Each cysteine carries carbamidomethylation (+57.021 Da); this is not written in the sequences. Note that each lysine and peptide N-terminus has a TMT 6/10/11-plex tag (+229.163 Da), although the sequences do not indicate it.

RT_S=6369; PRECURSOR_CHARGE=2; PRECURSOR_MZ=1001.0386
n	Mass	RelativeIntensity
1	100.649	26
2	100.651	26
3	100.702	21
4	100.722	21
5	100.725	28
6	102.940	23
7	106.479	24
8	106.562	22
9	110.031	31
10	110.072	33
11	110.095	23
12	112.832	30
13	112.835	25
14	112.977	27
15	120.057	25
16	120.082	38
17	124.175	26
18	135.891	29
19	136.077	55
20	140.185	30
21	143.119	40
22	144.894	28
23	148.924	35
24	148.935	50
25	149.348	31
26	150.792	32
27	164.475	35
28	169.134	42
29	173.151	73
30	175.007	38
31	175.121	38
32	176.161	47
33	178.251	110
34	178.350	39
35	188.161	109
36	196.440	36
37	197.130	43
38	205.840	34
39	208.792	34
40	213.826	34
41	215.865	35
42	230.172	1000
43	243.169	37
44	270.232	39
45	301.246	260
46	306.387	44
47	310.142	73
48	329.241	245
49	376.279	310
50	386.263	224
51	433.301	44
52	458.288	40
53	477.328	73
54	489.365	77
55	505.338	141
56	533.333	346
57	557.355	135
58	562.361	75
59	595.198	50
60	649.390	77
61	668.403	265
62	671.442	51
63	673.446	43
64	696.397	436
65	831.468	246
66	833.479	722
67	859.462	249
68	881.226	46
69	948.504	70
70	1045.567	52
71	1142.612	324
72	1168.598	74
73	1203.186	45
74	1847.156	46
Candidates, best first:
1) VGFYYPPDPSSWK	almost certain, 99%
Modifications: only the fixed ones
Calculated monoisotopic mass: 2000.0449 Da
Bond coverage: 11 of 12
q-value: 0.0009
Protein's organism: Desulfitobacterium hafniense
Observed mass: 2000.063 Da
Fragment annotation:
120.082: F immonium
136.077: Y immonium
230.172: cleaved tag
301.246: a1
310.142: internal PPD
329.241: b1
376.279: y1
386.263: b2
505.338: a3
533.333: b3
562.361: y2
649.390: y3
668.403: a4
696.397: b4
831.468: a5
833.479: y5
859.462: b5
948.504: y6
1045.567: y7
1142.612: y8
1168.598: b8

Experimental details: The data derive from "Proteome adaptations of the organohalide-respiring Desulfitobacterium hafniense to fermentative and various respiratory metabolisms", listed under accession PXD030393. Taxonomy: Desulfitobacterium hafniense DCB-2. Sample conditions: strain: DCB-2; material: cells; extract: OFF-Gel peptide fraction; fraction: 02. Proteolysis: trypsin. The spectra come from Orbitrap Fusion Lumos, and fragmentation was by HCD.